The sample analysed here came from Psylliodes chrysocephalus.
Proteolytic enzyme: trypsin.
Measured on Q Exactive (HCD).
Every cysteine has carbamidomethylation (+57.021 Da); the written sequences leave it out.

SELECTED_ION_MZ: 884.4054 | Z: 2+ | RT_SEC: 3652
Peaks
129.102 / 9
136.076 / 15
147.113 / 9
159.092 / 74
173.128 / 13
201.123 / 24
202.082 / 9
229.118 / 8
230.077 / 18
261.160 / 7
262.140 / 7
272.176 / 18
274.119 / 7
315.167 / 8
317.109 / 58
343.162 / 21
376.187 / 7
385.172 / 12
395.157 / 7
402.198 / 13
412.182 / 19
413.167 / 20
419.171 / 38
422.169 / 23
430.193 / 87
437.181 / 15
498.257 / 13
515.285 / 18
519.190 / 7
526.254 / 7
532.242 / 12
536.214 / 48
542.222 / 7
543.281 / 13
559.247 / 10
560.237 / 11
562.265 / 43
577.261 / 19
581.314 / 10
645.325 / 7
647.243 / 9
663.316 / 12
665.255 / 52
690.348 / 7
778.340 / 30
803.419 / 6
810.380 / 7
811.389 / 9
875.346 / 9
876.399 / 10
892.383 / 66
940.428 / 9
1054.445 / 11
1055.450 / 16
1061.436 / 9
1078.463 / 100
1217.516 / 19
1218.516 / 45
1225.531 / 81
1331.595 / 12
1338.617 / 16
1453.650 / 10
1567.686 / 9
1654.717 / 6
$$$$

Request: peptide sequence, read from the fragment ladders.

Precursor neutral mass is 1766.796 Da (m/z 884.4054, charge state 2+).

Beginning at water plus a proton (19.018), read the y ions from the C-terminus:
y1 147.113: +128.095 = K
y2 262.140: +115.027 = D
y3 422.169: +160.029 = C(+57.02)
y4 536.214: +114.045 = N
y5 665.255: +129.041 = E
y6 778.340: +113.085 = L/I
y7 892.383: +114.043 = N
y8 1078.463: +186.080 = W
y9 1225.531: +147.068 = F
y10 1338.617: +113.086 = L/I
y11 1453.650: +115.033 = D
y12 1567.686: +114.036 = N
y13 1654.717: +87.031 = S
Subtract the last y ion from the whole peptide (MH+): 113.09 = L/I

b ladder, starting at 1.007 for a proton, read from the N-terminus:
b2 201.123: +200.116 = a gap that may be L/I + S, or T + V (this step gives no order)
b3 315.167: +114.044 = N
b4 430.193: +115.026 = D
b5 543.281: +113.088 = L/I
b6 690.348: +147.067 = F

Peptide match ISNDLFWNIENCDK; calc. mass 1766.793 Da. The ladders do not distinguish L from I.

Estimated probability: 0.99
What each peak is: 129.102 [y(1)-H2O] | 147.113 [y(1)] | 159.092 [immonium W] | 173.128 [a(2)] | 201.123 [b(2)] | 202.082 [int. SN] | 229.118 [int. DL] | 230.077 [int. ND] | 261.160 [int. LF] | 262.140 [y(2)] | 315.167 [b(3)] | 317.109 [int. SND] | 343.162 [int. NDL] | 376.187 [int. DLF] | 402.198 [a(4)] | 412.182 [b(4)-H2O] | 413.167 [b(4)-NH3] | 422.169 [y(3)] | 430.193 [b(4)] | 515.285 [a(5)] | 519.190 [y(4)-NH3] | 526.254 [b(5)-NH3] | 536.214 [y(4)] | 543.281 [b(5)] | 562.265 [int. DLFW] | 647.243 [y(5)-H2O] | 665.255 [y(5)] | 690.348 [b(6)] | 778.340 [y(6)] | 892.383 [y(7)] | 1061.436 [y(8)-NH3] | 1078.463 [y(8)] | 1225.531 [y(9)] | 1338.617 [y(10)] | 1453.650 [y(11)] | 1567.686 [y(12)] | 1654.717 [y(13)]